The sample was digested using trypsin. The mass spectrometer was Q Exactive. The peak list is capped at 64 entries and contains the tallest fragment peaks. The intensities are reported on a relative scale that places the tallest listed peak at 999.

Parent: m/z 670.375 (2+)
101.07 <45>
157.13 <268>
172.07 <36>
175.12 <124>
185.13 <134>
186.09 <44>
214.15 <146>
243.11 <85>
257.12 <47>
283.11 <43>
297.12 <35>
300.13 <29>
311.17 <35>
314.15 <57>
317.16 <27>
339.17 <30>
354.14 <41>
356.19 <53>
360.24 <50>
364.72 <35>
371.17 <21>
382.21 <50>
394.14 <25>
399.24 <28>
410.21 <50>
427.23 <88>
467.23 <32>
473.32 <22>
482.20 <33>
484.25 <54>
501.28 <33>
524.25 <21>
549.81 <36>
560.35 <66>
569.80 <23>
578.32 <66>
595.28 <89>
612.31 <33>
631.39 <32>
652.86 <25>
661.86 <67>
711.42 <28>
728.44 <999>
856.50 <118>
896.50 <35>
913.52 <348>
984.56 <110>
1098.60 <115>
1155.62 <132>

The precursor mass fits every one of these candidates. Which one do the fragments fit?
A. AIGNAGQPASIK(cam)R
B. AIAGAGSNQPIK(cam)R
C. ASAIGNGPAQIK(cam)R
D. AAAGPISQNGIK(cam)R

Option A, AIGNAGQPASIK(cam)R. Tally of matched b and y ions: 19 for A, 6 for B, 3 for C and 3 for D.

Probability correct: 90%
Ions assigned:
175.12  y1
360.24  y2
473.32  y3
560.35  y4
631.39  y5
728.44  y6
364.72  y6^2
856.50  y7
913.52  y8
984.56  y9
1098.60  y10
549.81  y10^2
1155.62  y11
578.32  y11^2
185.13  b2
356.19  b4
427.23  b5
484.25  b6
612.31  b7
711.42  y6-NH3
896.50  y8-NH3
569.80  y11-NH3^2
339.17  b4-NH3
410.21  b5-NH3
467.23  b6-NH3
595.28  b7-NH3
157.13  a2
214.15  a3
399.24  a5
661.86  prec-NH3^2
172.07  int(GN)
186.09  int(NA)
243.11  int(GNA)
257.12  int(AGQ)
300.13  int(GNAG)
371.17  int(NAGQ)
101.07  Q immonium